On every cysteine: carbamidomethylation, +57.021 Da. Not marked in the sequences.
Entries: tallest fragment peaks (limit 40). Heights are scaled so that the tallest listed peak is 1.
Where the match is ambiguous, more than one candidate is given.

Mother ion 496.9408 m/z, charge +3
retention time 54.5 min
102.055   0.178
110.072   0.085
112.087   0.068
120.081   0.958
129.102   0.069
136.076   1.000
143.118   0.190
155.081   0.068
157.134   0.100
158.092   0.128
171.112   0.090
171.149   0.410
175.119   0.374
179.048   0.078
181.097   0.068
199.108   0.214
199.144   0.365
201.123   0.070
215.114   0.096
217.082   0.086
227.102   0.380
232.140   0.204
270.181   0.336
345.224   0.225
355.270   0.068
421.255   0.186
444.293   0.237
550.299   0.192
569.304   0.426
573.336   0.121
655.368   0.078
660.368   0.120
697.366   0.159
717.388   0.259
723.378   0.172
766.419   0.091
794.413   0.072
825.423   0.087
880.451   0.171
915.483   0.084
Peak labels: immonium E (102.06), immonium R-NH3 (112.09), immonium Y (136.08), int(VA-CO) (143.12), y1-NH3 (158.09), int(VA) (171.11), a2 (171.15), y1 (175.12), int(PE-CO) (199.11), b2 (199.14), y2-NH3 (215.11), int(SE) (217.08), int(PE) (227.10), y2 (232.14), b3 (270.18), y3 (345.22), y4 (444.29), y5 (573.34), y6 (660.37), y7 (717.39), y8 (880.45)
Putative peptide: VVALPEYGSEVLGR
Confidence: 0.99
Modifications: none; Calculated monoisotopic mass: 1487.7984 Da; Precursor mass error: +1.5 ppm; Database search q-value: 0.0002; Observed mass: 1487.801 Da

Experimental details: The sample was obtained from Synechococcus elongatus PCC 7942 = FACHB-805. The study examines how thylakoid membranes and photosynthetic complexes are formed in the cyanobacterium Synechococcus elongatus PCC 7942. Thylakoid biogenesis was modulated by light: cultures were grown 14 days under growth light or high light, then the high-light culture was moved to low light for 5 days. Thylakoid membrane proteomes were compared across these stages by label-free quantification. The sample: strain: PCC 7942; material: isolated thylakoid membranes; genotype: wild type; medium: BG11; treatment: growth light (40 µmol photons m-2 s-1); time: 14 days. The peptides come from proteins digested with trypsin. Instrument for these spectra: Q Exactive.